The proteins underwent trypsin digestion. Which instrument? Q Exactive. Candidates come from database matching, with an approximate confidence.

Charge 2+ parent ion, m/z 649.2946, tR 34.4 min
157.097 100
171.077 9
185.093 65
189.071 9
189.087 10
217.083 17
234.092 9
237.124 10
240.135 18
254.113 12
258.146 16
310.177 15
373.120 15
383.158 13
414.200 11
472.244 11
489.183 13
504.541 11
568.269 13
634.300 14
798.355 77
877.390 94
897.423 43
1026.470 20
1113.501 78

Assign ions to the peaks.
- a2, 157.097
- b2, 185.093
- internal-SE-CO, 189.087
- internal-SE, 217.083
- b3-H2O, 254.113
- y2, 310.177
- b4-H2O, 383.158
- internal-TEEE, 489.183
- y4, 568.269
- y6, 798.355
- y7, 897.423
- y8, 1026.470
- y9, 1113.501

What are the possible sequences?
SPSEVTEEEYK
Posterior probability: 0.99

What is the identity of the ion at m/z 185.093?
At m/z 185.093 the ion is b2, which denotes the first 2 residues (SP), charge 1+.

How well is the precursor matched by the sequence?
A theoretical m/z of 649.2933 puts the error at +1.9 ppm.